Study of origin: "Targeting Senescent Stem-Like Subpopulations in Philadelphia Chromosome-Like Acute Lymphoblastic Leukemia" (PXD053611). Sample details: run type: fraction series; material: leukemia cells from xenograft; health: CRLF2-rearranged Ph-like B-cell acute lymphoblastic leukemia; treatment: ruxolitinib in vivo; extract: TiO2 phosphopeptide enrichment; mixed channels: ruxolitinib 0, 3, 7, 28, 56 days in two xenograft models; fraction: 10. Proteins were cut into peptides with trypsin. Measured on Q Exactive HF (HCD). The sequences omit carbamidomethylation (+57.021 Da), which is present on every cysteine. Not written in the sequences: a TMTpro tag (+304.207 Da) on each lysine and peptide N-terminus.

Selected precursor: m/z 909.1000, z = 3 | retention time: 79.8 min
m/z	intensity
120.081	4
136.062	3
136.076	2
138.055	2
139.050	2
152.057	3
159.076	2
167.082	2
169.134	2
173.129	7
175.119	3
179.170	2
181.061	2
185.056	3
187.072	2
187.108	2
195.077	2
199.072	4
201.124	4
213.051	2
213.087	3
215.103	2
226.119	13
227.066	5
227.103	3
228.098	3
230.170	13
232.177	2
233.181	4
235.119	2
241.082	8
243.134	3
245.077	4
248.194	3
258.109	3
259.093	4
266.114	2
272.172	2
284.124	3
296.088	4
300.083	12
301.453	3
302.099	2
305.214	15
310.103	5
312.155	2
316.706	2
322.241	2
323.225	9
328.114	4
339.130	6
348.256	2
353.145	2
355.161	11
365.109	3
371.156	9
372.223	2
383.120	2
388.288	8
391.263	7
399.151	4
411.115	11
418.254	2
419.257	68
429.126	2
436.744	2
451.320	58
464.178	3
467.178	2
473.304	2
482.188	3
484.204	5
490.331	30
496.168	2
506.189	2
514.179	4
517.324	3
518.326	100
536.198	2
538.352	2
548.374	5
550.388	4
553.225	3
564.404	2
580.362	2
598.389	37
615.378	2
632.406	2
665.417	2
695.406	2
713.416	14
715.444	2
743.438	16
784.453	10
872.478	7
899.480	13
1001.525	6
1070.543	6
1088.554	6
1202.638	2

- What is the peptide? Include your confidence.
  NVPQEESLEDS[+79.9663]DVDADFK
Reliability: highly likely, 90%
Alternatives: NVPQEES[+79.9663]LEDSDVDADFK [less likely, 5%]
Positional isomers that this scan does not fully resolve.

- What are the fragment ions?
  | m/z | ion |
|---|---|
| 120.081 | immonium F |
| 159.076 | internal DA-CO |
| 173.129 | internal SL-CO |
| 187.072 | internal DA |
| 187.108 | internal DV-CO |
| 201.124 | internal SL |
| 215.103 | internal DV |
| 226.119 | internal PQ |
| 227.066 | internal ED-H2O |
| 241.082 | internal EE-H2O |
| 243.134 | internal LE |
| 245.077 | internal ED |
| 258.109 | internal QE |
| 259.093 | internal EE |
| 302.099 | internal DAD |
| 305.214 | tag ion |
| 355.161 | internal PQE |
| 391.263 | a1 |
| 419.257 | b1 |
| 451.320 | y1 |
| 484.204 | internal PQEE |
| 490.331 | a2 |
| 518.326 | b2 |
| 598.389 | y2 |
| 615.378 | b3 |
| 695.406 | y3-H2O |
| 713.416 | y3 |
| 715.444 | a4 |
| 743.438 | b4 |
| 784.453 | y4 |
| 872.478 | b5 |
| 899.480 | y5 |
| 1001.525 | b6 |
| 1070.543 | b7-H2O |
| 1088.554 | b7 |

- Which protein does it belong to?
  Importin subunit alpha-4 (Kpna3, O35344), residues 50 to 67.